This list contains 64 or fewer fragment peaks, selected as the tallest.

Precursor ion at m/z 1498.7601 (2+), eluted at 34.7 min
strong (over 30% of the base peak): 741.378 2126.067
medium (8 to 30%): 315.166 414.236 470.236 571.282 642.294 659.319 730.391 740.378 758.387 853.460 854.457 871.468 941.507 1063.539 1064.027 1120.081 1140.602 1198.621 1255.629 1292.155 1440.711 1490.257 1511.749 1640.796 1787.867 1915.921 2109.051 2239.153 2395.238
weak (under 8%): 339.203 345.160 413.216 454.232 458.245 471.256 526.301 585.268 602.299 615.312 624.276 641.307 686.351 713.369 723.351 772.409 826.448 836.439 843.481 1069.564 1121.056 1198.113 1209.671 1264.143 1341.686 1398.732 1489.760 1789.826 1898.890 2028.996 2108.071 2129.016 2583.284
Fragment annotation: b3 at 315.166, internal-PLQ at 339.203, internal-VGMG at 345.160, y3 at 413.216, b4 at 414.236, b5-NH3 at 454.232, y4 at 470.236, b5 at 471.256, y5 at 571.282, b6-NH3 at 585.268, b6 at 602.299, internal-PLQFE at 615.312, b7-H2O at 641.307, b7-NH3 at 642.294, b7 at 659.319, internal-PLQFEA at 686.351, a8 at 730.391, b8-H2O at 740.378, b8 at 758.387, a9 at 843.481, b9-H2O at 853.460, b9 at 871.468, y9 at 941.507, y20++ at 1063.539, y10 at 1069.564, y21++ at 1120.081, y11 at 1140.602, y23++ at 1198.113, y23++ 13C at 1198.621, b12 at 1209.671, y12 at 1255.629, y25++ at 1292.155, y26++ at 1341.686, y14 at 1440.711, p-H2O++ at 1489.760, p-NH3++ at 1490.257, y15 at 1511.749, y16 at 1640.796, y17 at 1787.867, y18-NH3 at 1898.890, y18 at 1915.921, y19 at 2028.996, y20-H2O at 2108.071, y20-NH3 at 2109.051, y20 at 2126.067, y21 at 2239.153, y23 at 2395.238, y25 at 2583.284
Leading candidate: SNLVGMGVLPLQFEAGQDAQSLGLTGHEK
Est. probability: 99%
Modifications: none; Calculated mass: 2995.5073 Da; Error: -0.6 ppm; Matched intensity: 81%; Cleavages seen: 20 of 28; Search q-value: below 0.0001

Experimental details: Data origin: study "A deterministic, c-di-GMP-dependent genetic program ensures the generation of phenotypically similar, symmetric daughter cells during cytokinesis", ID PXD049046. Species sampled: Myxococcus xanthus. The sample: material: cells; treatment: biotin 100 µM and cephalexin 35 µg/ml; time: 4 h; medium: 1% CTT liquid medium; extract: streptavidin enrichment of biotinylated proteins, on-bead tryptic digest. Enzyme used for proteolysis: trypsin. Mass spectrometer: Orbitrap Exploris 480. Fragmentation method: HCD.